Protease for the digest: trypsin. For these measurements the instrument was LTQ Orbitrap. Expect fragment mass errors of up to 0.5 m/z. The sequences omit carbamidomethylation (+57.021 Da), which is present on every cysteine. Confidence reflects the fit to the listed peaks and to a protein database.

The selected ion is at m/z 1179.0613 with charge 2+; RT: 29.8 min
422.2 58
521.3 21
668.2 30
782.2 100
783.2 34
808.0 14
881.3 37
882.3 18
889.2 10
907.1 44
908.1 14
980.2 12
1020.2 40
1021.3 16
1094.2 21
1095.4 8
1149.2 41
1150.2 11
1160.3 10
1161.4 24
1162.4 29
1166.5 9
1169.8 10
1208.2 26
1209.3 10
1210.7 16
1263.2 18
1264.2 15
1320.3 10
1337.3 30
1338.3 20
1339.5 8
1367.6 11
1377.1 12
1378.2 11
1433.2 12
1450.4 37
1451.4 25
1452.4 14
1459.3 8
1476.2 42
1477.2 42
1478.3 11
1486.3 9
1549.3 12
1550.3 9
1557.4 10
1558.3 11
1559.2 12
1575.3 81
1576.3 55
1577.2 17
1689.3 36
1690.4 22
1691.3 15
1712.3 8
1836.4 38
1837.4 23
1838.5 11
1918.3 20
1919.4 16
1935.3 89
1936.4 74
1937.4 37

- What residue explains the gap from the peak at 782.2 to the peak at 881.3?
  Gap: 99.1 | Match: valine (V) | Residue mass: 99.1

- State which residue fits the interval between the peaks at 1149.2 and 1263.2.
  A gap of 114.0 fits asparagine (N), residue mass 114.0.

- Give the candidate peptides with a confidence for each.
  LAEMEAYVLENNVVNFVCDK
Est. probability: 99%

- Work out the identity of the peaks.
  422.2 y3, 668.2 y5, 782.2 y6, 783.2 y6 13C, 808.0 b7, 881.3 y7, 882.3 y7 13C, 889.2 b8-H2O, 907.1 b8, 908.1 b8 13C, 980.2 y8, 1020.2 b9, 1021.3 b9 13C, 1094.2 y9, 1095.4 y9 13C, 1149.2 b10, 1150.2 b10 13C, 1169.8 p-H2O(2+), 1208.2 y10, 1209.3 y10 13C, 1263.2 b11, 1264.2 b11 13C, 1320.3 y11-NH3, 1337.3 y11, 1338.3 y11 13C, 1450.4 y12, 1451.4 y12 13C, 1459.3 b13-NH3, 1476.2 b13, 1477.2 b13 13C, 1549.3 y13, 1550.3 y13 13C, 1557.4 b14-H2O, 1558.3 b14-NH3, 1559.2 b14-NH3 13C, 1836.4 b16, 1837.4 b16 13C

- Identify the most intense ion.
  The ion observed at m/z 782.2 is y6. It represents the last 6 residues (NFVCDK), charge 1+.

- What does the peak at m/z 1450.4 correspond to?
  That peak, m/z 1450.4, is y12: the last 12 residues (LENNVVNFVCDK), charge 1+.

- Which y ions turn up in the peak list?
  y3, y5, y6, y7, y8, y9, y10, y11, y12 and y13.

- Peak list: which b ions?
  b7, b8, b9, b10, b11, b13 and b16.